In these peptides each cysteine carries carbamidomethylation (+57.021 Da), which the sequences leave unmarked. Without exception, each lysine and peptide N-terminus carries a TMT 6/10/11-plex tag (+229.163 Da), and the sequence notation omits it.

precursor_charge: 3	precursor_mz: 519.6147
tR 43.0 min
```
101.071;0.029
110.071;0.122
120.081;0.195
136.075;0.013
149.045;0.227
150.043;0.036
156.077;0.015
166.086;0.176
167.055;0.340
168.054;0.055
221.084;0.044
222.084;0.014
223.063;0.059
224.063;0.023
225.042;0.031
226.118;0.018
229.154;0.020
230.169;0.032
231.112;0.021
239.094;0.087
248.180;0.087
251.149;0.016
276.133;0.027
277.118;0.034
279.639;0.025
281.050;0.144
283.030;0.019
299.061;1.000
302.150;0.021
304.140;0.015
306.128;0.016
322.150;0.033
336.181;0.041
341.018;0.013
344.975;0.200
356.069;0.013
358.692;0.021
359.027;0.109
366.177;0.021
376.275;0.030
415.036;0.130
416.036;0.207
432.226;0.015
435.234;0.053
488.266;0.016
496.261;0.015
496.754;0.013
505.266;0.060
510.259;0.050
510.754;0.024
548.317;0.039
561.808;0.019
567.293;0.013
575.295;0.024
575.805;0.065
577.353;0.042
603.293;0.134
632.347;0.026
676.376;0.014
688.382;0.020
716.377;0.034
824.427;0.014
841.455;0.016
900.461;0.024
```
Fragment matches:
ion	m/z
y1+ +F	166.09
y7+	841.46
b2+ +DS	432.23
b4+ +GN	603.29
b5+ +L	716.38
b7+ +PS	900.46
b9++ +HL	575.81
b10++ +L	632.35
y2-H2O+	276.13
y2-NH3+	277.12
y7-NH3+	824.43
b8-H2O++	510.26
b8-NH3++	510.75
b9-NH3++	567.29
a4+	575.30
a5+	688.38
int PSH-H2O	304.14
int PSH	322.15
int LPSH	435.23
int PSHLL	548.32
int PSHLLQ	676.38
immonium Q	101.07
immonium H	110.07
immonium F	120.08
tag ion	230.17
Top hit: DSGNLPSHLLQF
Certainty: 0.99
Other possibilities: none
Modifications: only the fixed ones
Monoisotopic mass: 1555.8197 Da
Matched intensity: 27%
Bond coverage: 7 of 11
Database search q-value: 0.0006
From protein: Pre-heme d1 synthase (ahbC, A0A6P1ZKS9)
Taxon: Oceanidesulfovibrio marinus
Stretches of unproven order: D1-S2, G3-N4, P6-S7, H8-L9

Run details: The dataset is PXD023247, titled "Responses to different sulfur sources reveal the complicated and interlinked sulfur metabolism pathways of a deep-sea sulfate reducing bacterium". The sample was taken from Oceanidesulfovibrio marinus. Peptides were produced with trypsin as the protease. These are HCD spectra acquired on Q Exactive Plus.